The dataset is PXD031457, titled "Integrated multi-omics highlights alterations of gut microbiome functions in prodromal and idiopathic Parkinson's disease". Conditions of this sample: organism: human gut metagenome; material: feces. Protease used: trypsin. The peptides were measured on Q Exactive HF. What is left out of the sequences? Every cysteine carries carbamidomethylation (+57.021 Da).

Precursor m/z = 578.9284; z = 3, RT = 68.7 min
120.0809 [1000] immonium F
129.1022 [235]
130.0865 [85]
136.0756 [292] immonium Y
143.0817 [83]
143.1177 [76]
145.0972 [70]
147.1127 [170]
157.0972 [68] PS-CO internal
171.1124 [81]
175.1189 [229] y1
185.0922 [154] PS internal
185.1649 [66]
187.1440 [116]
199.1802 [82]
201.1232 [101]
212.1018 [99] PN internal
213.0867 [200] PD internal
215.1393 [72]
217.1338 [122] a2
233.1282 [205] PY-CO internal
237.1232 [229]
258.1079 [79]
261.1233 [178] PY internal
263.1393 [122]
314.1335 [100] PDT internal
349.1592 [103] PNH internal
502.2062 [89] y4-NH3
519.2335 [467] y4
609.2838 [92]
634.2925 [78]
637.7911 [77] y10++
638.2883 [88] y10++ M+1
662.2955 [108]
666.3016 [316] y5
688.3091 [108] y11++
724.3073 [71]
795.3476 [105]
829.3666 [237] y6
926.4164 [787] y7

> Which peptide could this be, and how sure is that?
1. FPDTPNHPYFPSCR (very strong, 99%)

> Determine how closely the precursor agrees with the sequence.
Referenced to the computed m/z of 578.9280, the error is +0.8 ppm.

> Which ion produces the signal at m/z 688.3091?
The peak at m/z 688.3091 is assigned to y11++, which represents the last 11 residues (TPNHPYFPSCR), charge 2+.

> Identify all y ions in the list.
y1, y4, y5, y6, y7, y10 and y11.